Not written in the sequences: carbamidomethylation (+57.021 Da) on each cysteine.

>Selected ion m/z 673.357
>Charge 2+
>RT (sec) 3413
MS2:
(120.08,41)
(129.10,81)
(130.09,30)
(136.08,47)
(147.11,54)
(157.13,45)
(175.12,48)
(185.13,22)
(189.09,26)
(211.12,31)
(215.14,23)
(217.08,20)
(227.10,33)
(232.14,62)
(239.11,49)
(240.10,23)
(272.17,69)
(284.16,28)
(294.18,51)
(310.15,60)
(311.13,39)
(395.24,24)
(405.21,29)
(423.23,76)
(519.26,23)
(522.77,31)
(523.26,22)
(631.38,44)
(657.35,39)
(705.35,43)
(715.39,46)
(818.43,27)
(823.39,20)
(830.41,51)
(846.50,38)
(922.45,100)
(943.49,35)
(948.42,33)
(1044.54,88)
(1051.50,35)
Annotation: 175.12 y1, 272.17 y2, 715.39 y5, 830.41 y6, 943.49 y7, 1044.54 y8, 522.77 y8 2+, 189.09 b2, 284.16 b3-H2O
Hits:
1. STITLDWKEPR | high
Modifications: none
Elemental formula: C60H96N16O19
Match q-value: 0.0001
Protein: Titin (Ttn, A2ASS6)
Measured neutral mass: 1344.699 Da

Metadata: Taxon: Mus musculus. Sample details: strain: C57BL/6J; material: quadriceps muscle; extract: multiplexed kinase inhibitor bead enrichment. Digested with trypsin. These are HCD spectra acquired on Q Exactive HF.